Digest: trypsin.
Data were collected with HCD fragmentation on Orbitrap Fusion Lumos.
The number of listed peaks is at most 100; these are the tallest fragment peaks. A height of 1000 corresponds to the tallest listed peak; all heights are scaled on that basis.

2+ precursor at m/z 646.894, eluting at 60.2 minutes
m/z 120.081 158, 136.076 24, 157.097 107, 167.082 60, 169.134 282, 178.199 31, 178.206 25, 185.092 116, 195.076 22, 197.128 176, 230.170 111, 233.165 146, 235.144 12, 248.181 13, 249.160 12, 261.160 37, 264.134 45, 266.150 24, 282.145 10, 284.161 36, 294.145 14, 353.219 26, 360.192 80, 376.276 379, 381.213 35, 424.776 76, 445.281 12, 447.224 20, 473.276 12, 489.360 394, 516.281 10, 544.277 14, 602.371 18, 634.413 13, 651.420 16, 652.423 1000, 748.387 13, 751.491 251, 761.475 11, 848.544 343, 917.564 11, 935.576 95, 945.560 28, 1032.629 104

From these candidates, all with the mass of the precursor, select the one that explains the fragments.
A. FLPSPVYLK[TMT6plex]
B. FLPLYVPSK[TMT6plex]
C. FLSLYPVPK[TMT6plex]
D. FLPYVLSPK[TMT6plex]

A fits best. In terms of matched b and y ions, the counts are 9 for A, 4 for B, 3 for C and 4 for D.

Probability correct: 0.99
Annotation: {"Imm-F": 120.081, "Imm-Y": 136.076, "int. PS-CO": 157.097, "int. PS-H2O": 167.082, "int. PV-CO": 169.134, "int. PS": 185.092, "int. PV": 197.128, "whole tag": 230.170, "a2": 233.165, "b2": 261.160, "int. PSP-H2O": 264.134, "int. SPV-H2O": 266.150, "int. PSP": 282.145, "int. SPV": 284.161, "int. PVY": 360.192, "y1": 376.276, "int. PSPV": 381.213, "y5²⁺": 424.776, "int. SPVY": 447.224, "int. PVYL": 473.276, "y2": 489.360, "int. PSPVY": 544.277, "y3-H2O": 634.413, "y3": 652.423, "y4": 751.491, "y5": 848.544, "y6-H2O": 917.564, "y6": 935.576, "y7": 1032.629}